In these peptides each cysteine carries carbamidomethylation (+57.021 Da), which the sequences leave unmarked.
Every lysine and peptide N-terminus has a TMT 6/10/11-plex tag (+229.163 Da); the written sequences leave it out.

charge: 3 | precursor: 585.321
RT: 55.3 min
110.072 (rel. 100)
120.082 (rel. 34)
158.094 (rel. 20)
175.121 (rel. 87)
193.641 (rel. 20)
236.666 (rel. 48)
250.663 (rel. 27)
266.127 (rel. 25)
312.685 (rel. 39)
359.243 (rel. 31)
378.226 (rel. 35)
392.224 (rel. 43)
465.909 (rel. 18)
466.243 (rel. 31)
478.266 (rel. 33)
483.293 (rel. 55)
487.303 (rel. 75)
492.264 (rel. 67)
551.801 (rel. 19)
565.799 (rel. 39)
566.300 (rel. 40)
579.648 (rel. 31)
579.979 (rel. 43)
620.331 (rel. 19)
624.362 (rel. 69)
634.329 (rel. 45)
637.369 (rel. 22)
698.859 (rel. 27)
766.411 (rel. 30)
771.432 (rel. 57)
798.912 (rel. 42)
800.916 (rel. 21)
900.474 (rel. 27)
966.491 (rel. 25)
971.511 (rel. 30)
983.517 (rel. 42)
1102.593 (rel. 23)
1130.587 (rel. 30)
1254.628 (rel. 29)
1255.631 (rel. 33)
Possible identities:
1) RNPGEAEFHQALR: 99%
Modified residues: only the fixed ones | Elemental formula: C73[13C]4H121N24[15N]O22 | Explained intensity: 81% | Bond coverage: 9 of 12 | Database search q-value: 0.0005 | From protein: Glutamate dehydrogenase (Dhaf_4852, B8G0B1) | Location: 14-26 | Observed mass: 1752.941 Da | Order taken from the database: P3-E5, A11-L12
Explained peaks: 110.072 [H immonium] | 120.082 [F immonium] | 158.094 [y1-17] | 175.121 [y1] | 193.641 [b1(2+)] | 250.663 [b2(2+)] | 266.127 [int HQ] | 312.685 [y5(2+)] | 359.243 [y3] | 392.224 [b5(2+)] | 483.293 [b2-17] | 487.303 [y4] | 492.264 [b7(2+)] | 565.799 [b8(2+)] | 566.300 [b8(2+) isotope] | 579.648 [precursor-17(3+)] | 579.979 [precursor-17(3+) isotope] | 624.362 [y5] | 634.329 [b9(2+)] | 637.369 [b4-17] | 766.411 [b5-17] | 771.432 [y6] | 900.474 [y7] | 966.491 [b7-17] | 971.511 [y8] | 983.517 [b7] | 1102.593 [a8] | 1130.587 [b8] | 1254.628 [y11] | 1255.631 [y11 isotope]

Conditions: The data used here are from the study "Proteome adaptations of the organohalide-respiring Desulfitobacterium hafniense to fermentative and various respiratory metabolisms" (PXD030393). Sample organism: Desulfitobacterium hafniense DCB-2. Experimental condition: strain: DCB-2; material: cells; extract: OFF-Gel peptide fraction; fraction: 09. The proteins were cleaved with trypsin. Instrument = Orbitrap Fusion Lumos; fragmentation = HCD.